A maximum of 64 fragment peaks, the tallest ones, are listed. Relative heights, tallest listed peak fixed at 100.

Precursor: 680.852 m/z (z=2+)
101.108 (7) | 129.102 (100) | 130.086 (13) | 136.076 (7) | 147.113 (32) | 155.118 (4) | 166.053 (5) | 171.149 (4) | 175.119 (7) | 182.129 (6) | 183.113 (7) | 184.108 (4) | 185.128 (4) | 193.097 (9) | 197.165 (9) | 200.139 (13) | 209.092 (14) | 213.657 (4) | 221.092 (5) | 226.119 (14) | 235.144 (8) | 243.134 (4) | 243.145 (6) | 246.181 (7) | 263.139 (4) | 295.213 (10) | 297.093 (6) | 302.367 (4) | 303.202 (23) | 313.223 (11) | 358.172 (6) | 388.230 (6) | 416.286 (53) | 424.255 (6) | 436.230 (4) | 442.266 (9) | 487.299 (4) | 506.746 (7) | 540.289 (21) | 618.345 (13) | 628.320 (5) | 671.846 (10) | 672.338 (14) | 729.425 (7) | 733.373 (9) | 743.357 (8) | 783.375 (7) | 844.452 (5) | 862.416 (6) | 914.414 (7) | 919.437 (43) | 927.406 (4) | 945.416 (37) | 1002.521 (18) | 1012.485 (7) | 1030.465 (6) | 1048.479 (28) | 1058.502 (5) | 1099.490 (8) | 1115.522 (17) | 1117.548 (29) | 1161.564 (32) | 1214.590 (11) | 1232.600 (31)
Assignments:
| m/z | ion |
|---|---|
| 147.11 | y(1) |
| 246.18 | y(2) |
| 303.20 | y(3) |
| 416.29 | y(4) |
| 618.35 | y(6) |
| 733.37 | y(7) |
| 862.42 | y(8) |
| 919.44 | y(9) |
| 1048.48 | y(10) |
| 1161.56 | y(11) |
| 1232.60 | y(12) |
| 200.14 | b(2) |
| 313.22 | b(3) |
| 442.27 | b(4) |
| 743.36 | b(7) |
| 945.42 | b(9) |
| 1058.50 | b(10) |
| 1115.52 | b(11) |
| 1214.59 | b(12) |
| 129.10 | y(1)-H2O |
| 130.09 | y(1)-NH3 |
| 1030.47 | y(10)-H2O |
| 182.13 | b(2)-H2O |
| 183.11 | b(2)-NH3 |
| 295.21 | b(3)-H2O |
| 424.26 | b(4)-H2O |
| 927.41 | b(9)-H2O |
| 101.11 | a(1) |
| 671.85 | precursor-H2O(2+) |
| 672.34 | precursor-NH3(2+) |
| 185.13 | internal-AL |
| 243.13 | internal-LE |
Potential peptides: {"KALEGEDSDIGVK": 0.99}
Theoretical neutral mass: 1359.6882 Da | Cleavages seen: 11 of 12 | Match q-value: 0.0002 | Source protein: Elongation factor Tu (tuf1, Q5ZYP5) | Position in protein: 177-189 | Peptide ends: one end was not made by the enzyme | Residues the ladder does not order: S8-D9

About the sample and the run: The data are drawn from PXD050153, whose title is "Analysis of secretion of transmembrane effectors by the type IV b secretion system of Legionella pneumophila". Derived from Legionella pneumophila. For digestion, trypsin was used. The instrument was Q Exactive, and the fragmentation method was HCD.